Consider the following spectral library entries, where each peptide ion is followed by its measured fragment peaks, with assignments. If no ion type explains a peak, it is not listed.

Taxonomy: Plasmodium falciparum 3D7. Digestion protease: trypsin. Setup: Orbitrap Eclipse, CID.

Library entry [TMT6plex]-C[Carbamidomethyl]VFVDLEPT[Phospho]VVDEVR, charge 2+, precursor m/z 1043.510
mz: 1237.591, int: 20 <y10+i>
mz: 1236.592, int: 14 <y10>
mz: 1138.610, int: 39 <y10-H3PO4>
mz: 1093.563, int: 100 <b7+i>
mz: 1092.560, int: 76 <b7>
mz: 964.519, int: 18 <b6+i>
mz: 963.514, int: 17 <b6>
mz: 896.483, int: 90 <y8-H3PO4>
mz: 850.433, int: 95 <b5>
mz: 735.408, int: 18 <b4>
mz: 716.394, int: 18 <y6>
mz: 636.338, int: 19 <b3>
mz: 617.326, int: 12 <y5>
mz: 489.269, int: 14 <b2>
mz: 390.200, int: 16 <b1>
Estimated confidence: high

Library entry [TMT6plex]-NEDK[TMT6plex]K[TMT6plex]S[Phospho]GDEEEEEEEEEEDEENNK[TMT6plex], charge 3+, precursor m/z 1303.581
mz: 1734.284, int: 20 <y23-H3PO4^2>
mz: 1661.238, int: 18 <y21^2>
mz: 1622.694, int: 17 <y11>
mz: 1612.246, int: 25 <y21-H3PO4^2>
mz: 1494.639, int: 26 <y10+i>
mz: 1493.648, int: 17 <y10>
mz: 1475.165, int: 30 <b19-H3PO4^2>
mz: 1365.599, int: 24 <y9+i>
mz: 1364.602, int: 23 <y9>
mz: 1236.557, int: 28 <y8+i>
mz: 1235.560, int: 20 <y8>
mz: 1106.517, int: 22 <y7>
mz: 977.474, int: 31 <y6>
mz: 862.448, int: 87 <y5>
mz: 845.426, int: 24 <y5-NH3>
mz: 844.437, int: 23 <y5-H2O>
mz: 772.935, int: 100 <b8-H3PO4^2+i>
mz: 772.438, int: 62 <b8-H3PO4^2>
mz: 604.362, int: 21 <y3>
mz: 588.283, int: 78 <b3>
mz: 490.319, int: 36 <y2>
Estimated confidence: high

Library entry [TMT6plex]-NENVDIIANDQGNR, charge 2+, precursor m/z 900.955
mz: 1626.785, int: 7 <b13>
mz: 1457.698, int: 9 <y13>
mz: 1455.728, int: 5 <b11>
mz: 1439.688, int: 3 <y13-H2O>
mz: 1327.670, int: 91 <b10>
mz: 1310.644, int: 13 <b10-NH3>
mz: 1309.659, int: 2 <b10-H2O>
mz: 1214.613, int: 9 <y11>
mz: 1212.643, int: 9 <b9>
mz: 1115.544, int: 23 <y10>
mz: 1098.599, int: 14 <b8>
mz: 1027.563, int: 34 <b7>
mz: 1010.535, int: 2 <b7-NH3>
mz: 1000.518, int: 79 <y9>
mz: 999.568, int: 2 <a7>
mz: 983.491, int: 6 <y9-NH3>
mz: 914.478, int: 25 <b6>
mz: 892.443, int: 67 <p-NH3^2>
mz: 891.950, int: 16 <p-H2O^2>
mz: 887.433, int: 18 <y8>
mz: 886.481, int: 2 <a6>
mz: 801.394, int: 100 <b5>
mz: 784.368, int: 7 <b5-NH3>
mz: 783.384, int: 2 <b5-H2O>
mz: 774.349, int: 20 <y7>
mz: 757.323, int: 3 <y7-NH3>
mz: 703.312, int: 6 <y6>
mz: 686.367, int: 13 <b4>
mz: 686.287, int: 3 <y6-NH3>
mz: 658.372, int: 7 <a4>
mz: 589.269, int: 4 <y5>
mz: 587.299, int: 14 <b3>
mz: 559.303, int: 1 <a3>
mz: 474.242, int: 54 <y4>
mz: 473.256, int: 12 <b2>
mz: 457.215, int: 9 <y4-NH3>
mz: 456.231, int: 9 <b2-NH3>
mz: 445.261, int: 5 <a2>
mz: 344.213, int: 5 <b1>
Estimated confidence: high